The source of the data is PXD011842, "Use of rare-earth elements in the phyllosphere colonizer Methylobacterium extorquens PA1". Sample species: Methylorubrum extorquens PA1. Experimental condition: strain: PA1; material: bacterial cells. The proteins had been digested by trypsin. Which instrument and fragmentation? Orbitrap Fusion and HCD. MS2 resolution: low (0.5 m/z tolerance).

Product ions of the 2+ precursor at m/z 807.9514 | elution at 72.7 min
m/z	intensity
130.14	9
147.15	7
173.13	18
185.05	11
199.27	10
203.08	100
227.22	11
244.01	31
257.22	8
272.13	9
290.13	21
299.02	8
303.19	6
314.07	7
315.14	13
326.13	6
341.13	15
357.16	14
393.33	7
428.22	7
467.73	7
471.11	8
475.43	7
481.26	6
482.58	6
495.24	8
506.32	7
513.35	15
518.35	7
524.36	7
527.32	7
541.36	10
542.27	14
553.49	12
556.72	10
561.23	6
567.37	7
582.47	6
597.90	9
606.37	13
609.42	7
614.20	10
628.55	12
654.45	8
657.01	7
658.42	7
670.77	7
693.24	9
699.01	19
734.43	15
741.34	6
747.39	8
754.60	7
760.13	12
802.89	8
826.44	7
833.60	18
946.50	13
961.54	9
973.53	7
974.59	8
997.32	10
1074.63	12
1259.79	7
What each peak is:
203.08: y2 +PS
290.13: y3 +S
747.39: y7
961.54: y9 +TL
481.26: y9^2
1074.63: y10 +I
227.22: b2 +LL
341.13: b3 +N
541.36: b5 +AE
654.45: b6 +I
185.05: y2-18
272.13: y3-18
524.36: b5-17
199.27: a2
513.35: a5
Suggested sequence: LLNAEITLDKTLSPS (0.99)
Mods: none | Monoisotopic mass: 1613.8876 Da | Explained intensity: 35% | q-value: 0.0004 | Source protein: OsmC family peroxiredoxin (BK022_12740, A0A1S1P070) | Residues: 129-143 | Organism: Methylorubrum extorquens | Order not fixed by the main ion series: A4-E5, T7-L8, D9-L12, P14-S15